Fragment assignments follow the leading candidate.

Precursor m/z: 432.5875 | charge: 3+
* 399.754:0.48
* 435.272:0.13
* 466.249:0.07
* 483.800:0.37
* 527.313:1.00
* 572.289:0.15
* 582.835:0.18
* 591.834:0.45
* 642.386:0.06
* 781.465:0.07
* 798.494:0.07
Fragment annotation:
y7	798.494
y7(2+)	399.754
y8(2+) +A	435.272
y9(2+) +P	483.800
y10(2+) +S	527.313
y11(2+) +E	591.834
y7-NH3	781.465
y11-H2O(2+)	582.835
Ranking:
- IESPAPGIISRR | fairly high
Modifications: none
Molecular formula: C56H98N18O17
Monoisotopic mass: 1294.7357 Da
Matched intensity: 91%
Bond coverage: 5 of 11
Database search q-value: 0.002
Precursor neutral mass: 1294.741 Da
Residues the ladder does not order: P6-R12

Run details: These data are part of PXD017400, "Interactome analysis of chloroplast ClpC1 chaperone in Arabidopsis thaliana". The sample was taken from Arabidopsis thaliana. The sample was digested using trypsin. Instrument for these spectra: Q Exactive.